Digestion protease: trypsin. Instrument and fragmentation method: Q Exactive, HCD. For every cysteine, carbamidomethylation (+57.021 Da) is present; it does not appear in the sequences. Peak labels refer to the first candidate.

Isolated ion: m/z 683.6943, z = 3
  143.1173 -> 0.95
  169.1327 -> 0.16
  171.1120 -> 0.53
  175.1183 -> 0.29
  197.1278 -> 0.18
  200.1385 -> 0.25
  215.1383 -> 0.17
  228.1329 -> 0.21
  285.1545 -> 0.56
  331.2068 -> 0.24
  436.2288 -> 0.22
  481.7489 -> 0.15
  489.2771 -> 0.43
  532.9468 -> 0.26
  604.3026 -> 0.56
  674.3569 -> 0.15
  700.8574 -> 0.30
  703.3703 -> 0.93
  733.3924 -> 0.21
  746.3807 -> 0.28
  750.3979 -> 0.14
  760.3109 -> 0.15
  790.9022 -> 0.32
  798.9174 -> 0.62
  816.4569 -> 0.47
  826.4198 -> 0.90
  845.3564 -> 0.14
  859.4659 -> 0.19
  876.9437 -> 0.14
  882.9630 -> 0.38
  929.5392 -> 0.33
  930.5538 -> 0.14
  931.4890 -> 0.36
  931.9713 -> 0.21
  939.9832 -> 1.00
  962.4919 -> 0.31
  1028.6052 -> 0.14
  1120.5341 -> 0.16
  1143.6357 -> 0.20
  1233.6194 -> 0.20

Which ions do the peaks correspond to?
a2 at 143.12 | b2 at 171.11 | y1 at 175.12 | int(NL-CO) at 200.14 | int(NL) at 228.13 | b3 at 285.15 | y4 at 489.28 | y5 at 604.30 | y6 at 703.37 | y13^2 at 733.39 | y14^2 at 790.90 | y7 at 816.46 | y15^2 at 826.42 | y16^2 at 882.96 | y8 at 929.54 | y17^2 at 939.98 | y9 at 1028.61 | b11 at 1120.53 | y10 at 1143.64 | b12 at 1233.62

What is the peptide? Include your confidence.
AVNLADQGHDVLIVDNLSR - 99%